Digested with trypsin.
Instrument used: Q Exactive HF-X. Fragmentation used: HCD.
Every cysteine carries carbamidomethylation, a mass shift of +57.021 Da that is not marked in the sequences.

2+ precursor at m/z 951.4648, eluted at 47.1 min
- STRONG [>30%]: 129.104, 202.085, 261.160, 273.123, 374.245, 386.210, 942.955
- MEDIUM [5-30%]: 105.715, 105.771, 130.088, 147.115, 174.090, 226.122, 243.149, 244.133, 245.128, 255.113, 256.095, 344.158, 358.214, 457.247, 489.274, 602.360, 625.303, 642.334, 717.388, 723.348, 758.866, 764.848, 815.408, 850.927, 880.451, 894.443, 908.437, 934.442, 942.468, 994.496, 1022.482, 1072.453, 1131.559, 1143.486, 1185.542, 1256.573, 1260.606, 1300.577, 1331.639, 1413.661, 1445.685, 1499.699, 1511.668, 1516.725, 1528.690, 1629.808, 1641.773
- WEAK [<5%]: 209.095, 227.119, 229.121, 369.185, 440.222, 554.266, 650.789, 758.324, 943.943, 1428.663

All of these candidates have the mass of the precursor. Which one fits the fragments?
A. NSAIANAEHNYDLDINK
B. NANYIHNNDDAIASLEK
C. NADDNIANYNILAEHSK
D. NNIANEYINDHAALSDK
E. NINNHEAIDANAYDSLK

A. Tally of matched b and y ions: 32 for A, 2 for B, 3 for C, 2 for D and 2 for E.

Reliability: 99%
Identified fragments: y1-H2O 129.10 | y1-NH3 130.09 | y1 147.12 | a2 174.09 | b2 202.09 | int DL 229.12 | y2-H2O 243.15 | y2-NH3 244.13 | a3 245.13 | b3-H2O 255.11 | b3-NH3 256.10 | y2 261.16 | b3 273.12 | a4 358.21 | b4-NH3 369.19 | y3 374.25 | b4 386.21 | b5-NH3 440.22 | b5 457.25 | y4 489.27 | b6-NH3 554.27 | y5 602.36 | b7-NH3 625.30 | b7 642.33 | b12^2 650.79 | y6 717.39 | y12^2 723.35 | y13^2 758.87 | b14^2 764.85 | y14^2 815.41 | y15^2 850.93 | y7 880.45 | y16^2 894.44 | b9 908.44 | prec-H2O^2 942.47 | prec-NH3^2 942.96 | y8 994.50 | b10 1022.48 | y9 1131.56 | b11 1185.54 | y10 1260.61 | b12 1300.58 | y11 1331.64 | b13 1413.66 | y12-NH3 1428.66 | y12 1445.69 | y13-NH3 1499.70 | b14-NH3 1511.67 | y13 1516.73 | b14 1528.69 | y14 1629.81 | b15 1641.77